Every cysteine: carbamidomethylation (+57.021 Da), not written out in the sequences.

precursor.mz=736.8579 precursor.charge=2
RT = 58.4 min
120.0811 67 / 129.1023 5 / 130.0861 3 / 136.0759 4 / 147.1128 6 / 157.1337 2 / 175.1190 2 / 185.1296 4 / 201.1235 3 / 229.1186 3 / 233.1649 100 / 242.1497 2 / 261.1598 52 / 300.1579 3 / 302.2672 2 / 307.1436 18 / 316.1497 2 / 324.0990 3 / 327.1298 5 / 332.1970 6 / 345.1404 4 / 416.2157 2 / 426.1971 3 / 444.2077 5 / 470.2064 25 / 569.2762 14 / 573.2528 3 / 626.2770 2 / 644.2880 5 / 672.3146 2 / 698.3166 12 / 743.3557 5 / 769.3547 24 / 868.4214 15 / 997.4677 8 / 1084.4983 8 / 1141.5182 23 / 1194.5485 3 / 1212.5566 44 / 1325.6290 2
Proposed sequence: FLAGSEVAEVYCK (0.99)
Mods: only the fixed ones
Chemical formula: C66H101N15O21S
Monoisotopic mass: 1471.7017 Da
Share of listed intensity explained: 93%
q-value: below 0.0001
Protein's organism: Ectocarpus siliculosus
Neutral mass: 1471.701 Da
Order not fixed by the main ion series: none
Fragment matches: 120.0811 -> Imm-F, 129.1023 -> y1-H2O, 130.0861 -> y1-NH3, 136.0759 -> Imm-Y, 147.1128 -> y1, 157.1337 -> int LA-CO, 185.1296 -> int LA, 201.1235 -> int EV-CO, 229.1186 -> int EV, 233.1649 -> a2, 242.1497 -> int LAG, 261.1598 -> b2, 300.1579 -> int EVA, 307.1436 -> y2, 316.1497 -> int SEV, 324.0990 -> int YC, 332.1970 -> b3, 345.1404 -> int AGSE, 470.2064 -> y3, 569.2762 -> y4, 698.3166 -> y5, 769.3547 -> y6, 868.4214 -> y7, 997.4677 -> y8, 1084.4983 -> y9, 1141.5182 -> y10, 1194.5485 -> y11-H2O, 1212.5566 -> y11, 1325.6290 -> y12

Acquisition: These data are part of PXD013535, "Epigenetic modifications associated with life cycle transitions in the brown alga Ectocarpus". Source organism: Ectocarpus siliculosus. Sample details: strain: Ec32; material: histones from isolated nuclei; extract: acid-extracted histones, SDS-PAGE gel band, protease digest. The protease here was trypsin. Acquisition: HCD on Q Exactive HF-X.